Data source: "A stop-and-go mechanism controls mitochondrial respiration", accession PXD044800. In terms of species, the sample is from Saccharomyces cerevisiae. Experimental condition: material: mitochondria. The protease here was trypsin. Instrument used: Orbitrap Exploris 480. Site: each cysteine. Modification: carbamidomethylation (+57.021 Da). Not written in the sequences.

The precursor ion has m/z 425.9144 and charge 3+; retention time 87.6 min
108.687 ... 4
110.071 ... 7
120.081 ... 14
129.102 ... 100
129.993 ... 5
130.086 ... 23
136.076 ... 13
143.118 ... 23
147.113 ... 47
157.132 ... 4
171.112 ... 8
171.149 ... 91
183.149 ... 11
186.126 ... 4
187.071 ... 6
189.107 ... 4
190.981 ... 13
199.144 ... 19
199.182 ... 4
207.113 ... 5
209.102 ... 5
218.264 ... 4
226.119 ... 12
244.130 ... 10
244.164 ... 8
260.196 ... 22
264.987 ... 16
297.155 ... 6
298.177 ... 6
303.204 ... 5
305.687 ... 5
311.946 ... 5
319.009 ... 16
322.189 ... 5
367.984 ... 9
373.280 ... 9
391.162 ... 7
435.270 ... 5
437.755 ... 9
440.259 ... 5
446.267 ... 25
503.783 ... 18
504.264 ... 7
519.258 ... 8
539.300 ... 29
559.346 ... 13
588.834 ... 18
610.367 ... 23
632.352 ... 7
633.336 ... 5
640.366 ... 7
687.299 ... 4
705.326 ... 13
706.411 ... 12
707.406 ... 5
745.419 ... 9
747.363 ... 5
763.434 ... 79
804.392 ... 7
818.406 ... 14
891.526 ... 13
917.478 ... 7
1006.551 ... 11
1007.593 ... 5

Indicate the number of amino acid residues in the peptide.
It has 12 residues.

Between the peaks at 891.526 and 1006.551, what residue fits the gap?
The peaks are 115.025 apart, matching aspartate (D) with residue mass 115.027.

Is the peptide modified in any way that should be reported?
No, none to report.

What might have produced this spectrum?
VVADKGFGEILK
Estimated confidence: 0.99
Other contenders: none

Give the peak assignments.
imm F 120.081
y1-H2O 129.102
y1-NH3 130.086
int VA-CO 143.118
y1 147.113
int VA 171.112
a2 171.149
int AD 187.071
b2 199.144
int DK 244.130
y2 260.196
y3 373.280
int GFGE 391.162
y8-NH3++ 437.755
y8++ 446.267
y9++ 503.783
y10++ 539.300
y5 559.346
y11++ 588.834
y6 706.411
y7-H2O 745.419
y7 763.434
y8 891.526
y9 1006.551

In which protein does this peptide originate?
Large ribosomal subunit protein uL13m (MRPL23, Q12487), residues 95 to 106.

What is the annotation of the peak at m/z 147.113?
m/z 147.113: y1, the last residue (K), charge 1+.

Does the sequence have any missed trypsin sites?
Yes; the enzyme missed 1, after K5.